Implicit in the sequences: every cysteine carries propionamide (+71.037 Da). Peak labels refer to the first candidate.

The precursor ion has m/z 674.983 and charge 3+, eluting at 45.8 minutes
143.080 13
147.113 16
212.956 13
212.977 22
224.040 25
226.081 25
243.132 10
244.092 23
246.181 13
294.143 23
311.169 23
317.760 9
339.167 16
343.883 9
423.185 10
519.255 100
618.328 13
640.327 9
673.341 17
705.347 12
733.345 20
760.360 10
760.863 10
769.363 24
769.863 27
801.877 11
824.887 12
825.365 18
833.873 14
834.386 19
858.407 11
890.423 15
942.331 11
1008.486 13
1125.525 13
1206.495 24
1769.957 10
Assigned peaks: [(519.255, "y4"), (769.863, "y13(2+) 13C"), (226.081, "b2-H2O"), (769.363, "y13(2+)"), (244.092, "b2"), (733.345, "y6"), (825.365, "y14-NH3(2+)"), (339.167, "b3-H2O"), (147.113, "y1"), (890.423, "y15(2+)"), (833.873, "y14(2+)"), (618.328, "y5"), (1008.486, "y8"), (824.887, "y14-H2O(2+)"), (760.863, "y13-NH3(2+)"), (243.132, "internal LE"), (760.360, "y13-H2O(2+)"), (640.327, "y11(2+)")]
Candidates: {"ENLEEEATVM[+15.9949]KDVPGW[+31.9898]K": "very likely, 85%", "another sequence or form": "long shot, 15%"}
PTMs: oxidation on M10 and dioxidation on W16; Formula: C86H135N21O33S; Theoretical neutral mass: 2021.9252 Da; Share of listed intensity explained: 57%; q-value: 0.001; Observed mass: 2021.927 Da

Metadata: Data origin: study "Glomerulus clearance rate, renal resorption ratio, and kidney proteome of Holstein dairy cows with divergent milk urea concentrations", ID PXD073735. Source organism: Bos taurus. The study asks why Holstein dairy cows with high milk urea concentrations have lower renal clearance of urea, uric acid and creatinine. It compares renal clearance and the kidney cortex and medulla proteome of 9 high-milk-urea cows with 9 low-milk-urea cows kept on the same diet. Protease used: trypsin. Measured on Q Exactive HF.